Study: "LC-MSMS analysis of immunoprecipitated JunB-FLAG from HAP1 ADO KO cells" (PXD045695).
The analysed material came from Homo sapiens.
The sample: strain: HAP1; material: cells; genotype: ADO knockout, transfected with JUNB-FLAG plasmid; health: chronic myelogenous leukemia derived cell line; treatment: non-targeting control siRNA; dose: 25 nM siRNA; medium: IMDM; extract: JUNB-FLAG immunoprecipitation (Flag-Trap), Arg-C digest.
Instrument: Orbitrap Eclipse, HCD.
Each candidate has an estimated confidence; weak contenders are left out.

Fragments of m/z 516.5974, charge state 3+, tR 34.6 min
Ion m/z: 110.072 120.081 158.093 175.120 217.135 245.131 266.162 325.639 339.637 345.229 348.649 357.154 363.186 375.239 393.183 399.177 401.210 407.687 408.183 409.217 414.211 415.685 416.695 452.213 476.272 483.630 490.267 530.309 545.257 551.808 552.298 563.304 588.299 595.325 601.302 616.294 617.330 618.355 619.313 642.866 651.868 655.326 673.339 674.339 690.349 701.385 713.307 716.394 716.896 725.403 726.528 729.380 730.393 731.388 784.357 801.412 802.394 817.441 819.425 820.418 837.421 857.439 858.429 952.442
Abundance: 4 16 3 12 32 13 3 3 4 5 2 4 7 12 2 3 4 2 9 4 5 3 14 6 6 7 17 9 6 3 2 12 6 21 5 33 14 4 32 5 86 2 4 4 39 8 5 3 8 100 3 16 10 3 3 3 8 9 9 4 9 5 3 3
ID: RQEMAIQQSLGMR
P(correct): 99%
Mods: none
Mass error: -0.3 ppm
Share of listed intensity explained: 21%
Bonds covered: 9 of 12
Protein match: Coiled-coil domain-containing protein 80 (CCDC80, Q76M96)
Precursor neutral mass: 1546.770 Da
Peak assignments: 158.093 [y1-NH3]; 175.120 [y1]; 363.186 [y3]; 401.210 [y7-H2O++]; 414.211 [b3]; 476.272 [y4]; 545.257 [b4]; 563.304 [y5]; 588.299 [a5]; 616.294 [b5]; 674.339 [y6-NH3]; 701.385 [a6]; 729.380 [b6]; 801.412 [y7-H2O]; 802.394 [y7-NH3]; 819.425 [y7]; 857.439 [b7]